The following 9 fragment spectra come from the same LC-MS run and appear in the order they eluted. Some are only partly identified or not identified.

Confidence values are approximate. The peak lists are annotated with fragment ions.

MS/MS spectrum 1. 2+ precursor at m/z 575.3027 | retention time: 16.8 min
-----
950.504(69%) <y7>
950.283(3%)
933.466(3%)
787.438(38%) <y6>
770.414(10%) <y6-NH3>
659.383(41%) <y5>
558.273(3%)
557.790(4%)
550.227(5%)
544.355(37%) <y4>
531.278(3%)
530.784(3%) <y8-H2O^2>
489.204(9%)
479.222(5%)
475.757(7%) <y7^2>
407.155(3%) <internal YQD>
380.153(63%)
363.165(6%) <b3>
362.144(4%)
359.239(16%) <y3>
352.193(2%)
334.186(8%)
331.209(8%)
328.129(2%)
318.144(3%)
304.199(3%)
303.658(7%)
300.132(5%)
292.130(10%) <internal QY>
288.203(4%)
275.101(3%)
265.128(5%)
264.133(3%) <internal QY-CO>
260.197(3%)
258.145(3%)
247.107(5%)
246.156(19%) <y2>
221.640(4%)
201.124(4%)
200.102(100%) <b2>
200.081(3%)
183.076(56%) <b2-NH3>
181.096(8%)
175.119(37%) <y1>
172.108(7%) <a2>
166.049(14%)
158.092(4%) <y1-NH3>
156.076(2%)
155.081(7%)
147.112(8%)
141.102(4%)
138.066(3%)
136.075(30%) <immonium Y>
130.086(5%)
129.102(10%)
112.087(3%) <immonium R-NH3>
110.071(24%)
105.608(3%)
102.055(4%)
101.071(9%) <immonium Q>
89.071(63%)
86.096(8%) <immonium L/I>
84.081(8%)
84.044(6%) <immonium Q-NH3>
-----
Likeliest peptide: AQYQDK(cam)LAR (prob. 75%)

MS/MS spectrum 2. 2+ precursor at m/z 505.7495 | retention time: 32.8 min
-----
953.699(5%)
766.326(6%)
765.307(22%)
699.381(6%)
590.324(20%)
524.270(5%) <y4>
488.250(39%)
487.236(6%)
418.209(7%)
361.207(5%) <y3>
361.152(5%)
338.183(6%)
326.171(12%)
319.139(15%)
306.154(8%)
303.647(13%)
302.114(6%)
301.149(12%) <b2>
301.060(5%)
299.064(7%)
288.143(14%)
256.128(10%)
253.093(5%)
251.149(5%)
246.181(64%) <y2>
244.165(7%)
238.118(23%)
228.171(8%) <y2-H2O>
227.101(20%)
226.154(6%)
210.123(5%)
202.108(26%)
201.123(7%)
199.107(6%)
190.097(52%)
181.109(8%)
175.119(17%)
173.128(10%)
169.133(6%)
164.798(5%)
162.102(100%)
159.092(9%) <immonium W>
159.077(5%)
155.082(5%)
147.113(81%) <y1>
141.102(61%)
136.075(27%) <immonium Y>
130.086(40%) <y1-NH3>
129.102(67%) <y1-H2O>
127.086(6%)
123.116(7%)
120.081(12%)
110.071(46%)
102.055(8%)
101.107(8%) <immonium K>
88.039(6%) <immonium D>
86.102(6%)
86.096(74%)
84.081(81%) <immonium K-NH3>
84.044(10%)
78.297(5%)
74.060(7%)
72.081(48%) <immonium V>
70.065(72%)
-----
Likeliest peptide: K(cam)DWYDVK (prob. 65%); alternatively (cam)-KDWYDVK (prob. 10%)

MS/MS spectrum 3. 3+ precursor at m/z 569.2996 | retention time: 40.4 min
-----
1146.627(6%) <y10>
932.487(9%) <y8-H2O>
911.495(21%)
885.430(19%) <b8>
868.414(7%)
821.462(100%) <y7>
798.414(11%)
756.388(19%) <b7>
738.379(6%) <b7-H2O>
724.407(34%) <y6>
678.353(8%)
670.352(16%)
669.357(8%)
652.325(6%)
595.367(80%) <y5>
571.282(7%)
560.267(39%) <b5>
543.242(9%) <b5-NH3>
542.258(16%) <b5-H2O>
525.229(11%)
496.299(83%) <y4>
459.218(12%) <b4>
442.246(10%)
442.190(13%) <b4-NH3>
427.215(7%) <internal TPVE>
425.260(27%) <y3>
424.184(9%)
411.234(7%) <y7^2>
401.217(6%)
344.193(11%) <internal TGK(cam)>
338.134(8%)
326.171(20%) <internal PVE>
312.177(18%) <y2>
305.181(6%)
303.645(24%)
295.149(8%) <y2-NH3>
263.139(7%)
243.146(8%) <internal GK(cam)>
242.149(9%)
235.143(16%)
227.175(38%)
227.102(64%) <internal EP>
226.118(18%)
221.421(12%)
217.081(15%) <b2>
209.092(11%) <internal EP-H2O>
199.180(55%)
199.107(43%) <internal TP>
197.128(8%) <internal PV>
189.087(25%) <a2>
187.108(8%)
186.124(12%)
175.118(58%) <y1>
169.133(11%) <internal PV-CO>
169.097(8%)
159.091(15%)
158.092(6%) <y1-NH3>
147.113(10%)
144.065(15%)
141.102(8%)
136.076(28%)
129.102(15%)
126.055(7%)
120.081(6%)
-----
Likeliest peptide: DTGK(cam)TPVEPEVAIHR (prob. 70%)

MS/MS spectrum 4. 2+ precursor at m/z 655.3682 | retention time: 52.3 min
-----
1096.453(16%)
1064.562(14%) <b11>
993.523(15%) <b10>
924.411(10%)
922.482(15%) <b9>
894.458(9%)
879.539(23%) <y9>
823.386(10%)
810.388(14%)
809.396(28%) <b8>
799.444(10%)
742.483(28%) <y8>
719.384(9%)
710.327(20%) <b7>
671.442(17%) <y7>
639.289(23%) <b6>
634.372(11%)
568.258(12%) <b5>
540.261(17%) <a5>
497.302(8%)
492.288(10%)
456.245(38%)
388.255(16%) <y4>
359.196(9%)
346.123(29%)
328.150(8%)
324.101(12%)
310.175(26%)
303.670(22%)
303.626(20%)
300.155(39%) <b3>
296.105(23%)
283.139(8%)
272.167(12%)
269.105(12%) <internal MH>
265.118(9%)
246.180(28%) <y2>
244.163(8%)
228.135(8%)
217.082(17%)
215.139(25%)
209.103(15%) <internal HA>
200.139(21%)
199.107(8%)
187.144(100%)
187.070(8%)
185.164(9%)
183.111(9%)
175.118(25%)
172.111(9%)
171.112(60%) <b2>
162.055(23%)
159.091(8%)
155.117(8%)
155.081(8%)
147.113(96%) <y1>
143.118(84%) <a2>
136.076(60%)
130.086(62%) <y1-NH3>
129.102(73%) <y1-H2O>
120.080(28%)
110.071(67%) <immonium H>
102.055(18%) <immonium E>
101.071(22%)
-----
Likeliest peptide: AVEMHAAVIAAVK (prob. 99%)
Mods: none
Formula: C58H100N16O16S
Matched intensity: 52%
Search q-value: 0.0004
Protein: Zinc finger CCCH domain-containing protein 11A (ZC3H11A, O75152)

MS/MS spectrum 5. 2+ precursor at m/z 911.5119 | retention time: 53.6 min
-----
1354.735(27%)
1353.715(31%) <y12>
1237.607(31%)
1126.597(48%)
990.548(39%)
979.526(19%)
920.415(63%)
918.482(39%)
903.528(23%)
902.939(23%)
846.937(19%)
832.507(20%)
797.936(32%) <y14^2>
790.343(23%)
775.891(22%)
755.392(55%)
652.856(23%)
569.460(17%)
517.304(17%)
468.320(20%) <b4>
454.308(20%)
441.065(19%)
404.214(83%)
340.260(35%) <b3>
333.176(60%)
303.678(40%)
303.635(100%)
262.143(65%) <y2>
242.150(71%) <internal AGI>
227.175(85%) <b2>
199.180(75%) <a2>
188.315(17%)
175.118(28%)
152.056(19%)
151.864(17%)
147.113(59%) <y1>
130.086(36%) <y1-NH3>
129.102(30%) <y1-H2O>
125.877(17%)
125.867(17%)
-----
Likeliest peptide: LIIQAGIKEVIFM(ox)SDK isolated at M+1 (prob. 65%)

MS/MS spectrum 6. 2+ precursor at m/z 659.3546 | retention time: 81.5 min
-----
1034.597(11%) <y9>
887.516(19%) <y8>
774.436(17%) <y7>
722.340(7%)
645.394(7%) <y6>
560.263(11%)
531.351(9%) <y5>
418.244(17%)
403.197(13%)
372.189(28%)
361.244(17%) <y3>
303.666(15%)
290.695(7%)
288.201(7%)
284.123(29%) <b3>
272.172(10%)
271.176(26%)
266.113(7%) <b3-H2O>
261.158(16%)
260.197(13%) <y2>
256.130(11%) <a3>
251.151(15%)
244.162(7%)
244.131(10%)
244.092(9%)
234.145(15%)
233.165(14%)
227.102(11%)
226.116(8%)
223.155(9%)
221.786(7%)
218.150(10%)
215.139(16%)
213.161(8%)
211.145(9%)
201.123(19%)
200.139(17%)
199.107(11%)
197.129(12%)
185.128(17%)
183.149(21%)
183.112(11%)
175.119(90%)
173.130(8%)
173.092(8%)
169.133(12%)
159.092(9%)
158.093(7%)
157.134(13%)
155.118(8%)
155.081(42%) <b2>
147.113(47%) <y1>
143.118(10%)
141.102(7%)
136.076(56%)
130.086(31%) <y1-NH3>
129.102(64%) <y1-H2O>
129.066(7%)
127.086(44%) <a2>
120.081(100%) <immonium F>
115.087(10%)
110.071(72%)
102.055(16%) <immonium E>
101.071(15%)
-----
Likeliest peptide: GPEFLENGITLK (prob. 99%)
Mods: none
Formula: C60H96N14O19
Matched intensity: 39%
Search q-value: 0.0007
Protein: C2 domain-containing protein 3 (C2CD3, Q4AC94)

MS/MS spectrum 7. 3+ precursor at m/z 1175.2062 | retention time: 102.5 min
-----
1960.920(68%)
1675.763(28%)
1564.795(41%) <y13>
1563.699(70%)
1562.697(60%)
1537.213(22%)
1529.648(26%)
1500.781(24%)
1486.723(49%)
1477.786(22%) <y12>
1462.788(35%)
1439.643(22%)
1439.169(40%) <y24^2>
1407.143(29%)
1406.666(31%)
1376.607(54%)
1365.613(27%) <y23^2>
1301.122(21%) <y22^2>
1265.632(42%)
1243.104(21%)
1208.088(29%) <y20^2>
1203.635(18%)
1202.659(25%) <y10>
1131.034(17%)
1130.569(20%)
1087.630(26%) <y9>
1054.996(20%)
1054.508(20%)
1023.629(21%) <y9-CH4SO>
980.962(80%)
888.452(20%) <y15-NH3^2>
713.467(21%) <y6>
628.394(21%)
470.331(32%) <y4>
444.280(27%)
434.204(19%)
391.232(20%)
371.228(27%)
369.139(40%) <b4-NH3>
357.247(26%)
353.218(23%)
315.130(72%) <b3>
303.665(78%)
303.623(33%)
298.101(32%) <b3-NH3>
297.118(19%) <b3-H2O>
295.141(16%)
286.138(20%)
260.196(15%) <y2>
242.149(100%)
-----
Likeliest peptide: GQEAGGFFEDASQYDEN(deam)LSFQDM(ox)NLSRPLLK (prob. 50%); alternatively GQEAGGFFEDASQ(deam)YDENLSFQDM(ox)NLSRPLLK (prob. 30%); alternatively GQEAGGFFEDASQYDENLSFQDM(ox)NLSRPLLK isolated at M+1 (prob. 5%)
Protein: Probable ATP-dependent RNA helicase DDX27 (DDX27, Q96GQ7)

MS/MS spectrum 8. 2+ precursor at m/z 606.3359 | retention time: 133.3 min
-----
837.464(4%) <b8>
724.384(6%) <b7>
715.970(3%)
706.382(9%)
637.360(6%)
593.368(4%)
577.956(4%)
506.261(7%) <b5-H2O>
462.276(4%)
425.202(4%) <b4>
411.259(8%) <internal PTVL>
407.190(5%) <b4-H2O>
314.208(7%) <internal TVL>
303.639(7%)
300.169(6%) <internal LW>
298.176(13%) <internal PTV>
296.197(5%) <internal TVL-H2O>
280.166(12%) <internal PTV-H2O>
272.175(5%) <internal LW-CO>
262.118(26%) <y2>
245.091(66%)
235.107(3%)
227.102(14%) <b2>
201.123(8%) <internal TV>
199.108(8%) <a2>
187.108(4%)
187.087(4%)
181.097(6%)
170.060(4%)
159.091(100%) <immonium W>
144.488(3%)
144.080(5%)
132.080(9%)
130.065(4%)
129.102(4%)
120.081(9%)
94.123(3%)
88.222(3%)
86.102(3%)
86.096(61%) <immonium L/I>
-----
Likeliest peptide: PEPTVLSLLWG (prob. 99%)
Mods: none
Formula: C58H90N12O16
Matched intensity: 64%
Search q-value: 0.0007
Protein: Mitochondrial import receptor subunit TOM7 homolog (TOMM7, Q9P0U1)
Termini: one end was not made by the enzyme

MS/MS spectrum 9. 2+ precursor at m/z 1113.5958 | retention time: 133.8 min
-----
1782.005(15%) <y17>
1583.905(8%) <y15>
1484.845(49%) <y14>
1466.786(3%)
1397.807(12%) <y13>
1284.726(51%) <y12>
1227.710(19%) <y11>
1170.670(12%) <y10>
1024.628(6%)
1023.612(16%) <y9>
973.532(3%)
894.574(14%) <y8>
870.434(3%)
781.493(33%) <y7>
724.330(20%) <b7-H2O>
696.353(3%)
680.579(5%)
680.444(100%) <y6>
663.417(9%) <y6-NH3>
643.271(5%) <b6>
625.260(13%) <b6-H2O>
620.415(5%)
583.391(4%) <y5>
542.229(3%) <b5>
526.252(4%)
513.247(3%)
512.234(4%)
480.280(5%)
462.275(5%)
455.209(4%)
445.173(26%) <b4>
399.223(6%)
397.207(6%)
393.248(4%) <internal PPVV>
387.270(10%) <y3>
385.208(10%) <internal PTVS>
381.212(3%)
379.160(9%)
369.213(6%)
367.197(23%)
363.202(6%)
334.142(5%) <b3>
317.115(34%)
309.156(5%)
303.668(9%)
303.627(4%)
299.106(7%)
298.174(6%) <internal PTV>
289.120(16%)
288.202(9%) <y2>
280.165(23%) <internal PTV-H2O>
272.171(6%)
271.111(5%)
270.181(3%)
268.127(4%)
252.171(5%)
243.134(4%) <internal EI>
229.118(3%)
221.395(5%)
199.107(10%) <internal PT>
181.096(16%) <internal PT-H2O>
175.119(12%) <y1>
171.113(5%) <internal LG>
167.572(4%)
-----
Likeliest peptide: M(ox)SVQ(-nh3)PTVSLGGFEITPPVVLR (prob. 30%)

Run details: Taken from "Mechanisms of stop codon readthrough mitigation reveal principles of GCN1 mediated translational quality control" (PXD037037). Species in the dataset: Caenorhabditis elegans and Homo sapiens. Digestion of the proteins employed trypsin. The spectra come from Q Exactive HF, and fragmentation was by HCD.